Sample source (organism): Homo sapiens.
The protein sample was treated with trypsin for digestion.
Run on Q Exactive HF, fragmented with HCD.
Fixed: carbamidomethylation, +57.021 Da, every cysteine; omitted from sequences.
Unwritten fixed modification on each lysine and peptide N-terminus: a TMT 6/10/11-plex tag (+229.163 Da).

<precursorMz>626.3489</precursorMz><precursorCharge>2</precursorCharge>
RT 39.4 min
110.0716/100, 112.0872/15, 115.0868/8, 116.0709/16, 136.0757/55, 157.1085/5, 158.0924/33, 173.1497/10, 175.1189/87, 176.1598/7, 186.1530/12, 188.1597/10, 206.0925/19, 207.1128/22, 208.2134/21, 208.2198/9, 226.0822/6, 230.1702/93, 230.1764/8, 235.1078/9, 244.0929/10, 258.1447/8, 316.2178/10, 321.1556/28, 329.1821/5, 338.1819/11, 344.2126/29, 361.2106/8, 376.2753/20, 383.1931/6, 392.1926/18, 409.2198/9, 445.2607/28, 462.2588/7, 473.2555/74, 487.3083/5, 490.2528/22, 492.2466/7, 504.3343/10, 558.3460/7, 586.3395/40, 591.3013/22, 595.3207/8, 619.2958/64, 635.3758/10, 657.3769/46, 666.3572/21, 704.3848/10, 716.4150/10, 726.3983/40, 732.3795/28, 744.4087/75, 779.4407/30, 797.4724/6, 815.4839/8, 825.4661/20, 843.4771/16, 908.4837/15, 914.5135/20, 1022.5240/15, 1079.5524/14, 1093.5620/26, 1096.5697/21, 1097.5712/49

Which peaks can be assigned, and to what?
112.0872 R-NH3 immonium; 136.0757 Y immonium; 157.1085 y1-H2O+; 158.0924 y1-NH3+; 175.1189 y1+; 207.1128 AY-CO internal; 230.1702 tag ion; 235.1078 AY internal; 258.1447 ASV internal; 316.2178 a1+; 321.1556 y2-NH3+; 329.1821 ASVA internal; 338.1819 y2+; 344.2126 b1+; 392.1926 y3-NH3+; 409.2198 y3+; 445.2607 a2+; 473.2555 b2+; 558.3460 a3+; 586.3395 b3+; 595.3207 y5+; 657.3769 b4+; 666.3572 y6+; 716.4150 a5+; 726.3983 b5-H2O+; 744.4087 b5+; 779.4407 y7+; 815.4839 a6+; 825.4661 b6-H2O+; 843.4771 b6+; 908.4837 y8+; 914.5135 b7+

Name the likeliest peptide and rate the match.
NEIASVAYR (confidence 99%)

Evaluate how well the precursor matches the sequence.
Since the calculated m/z is 626.3484, the error works out to +0.8 ppm.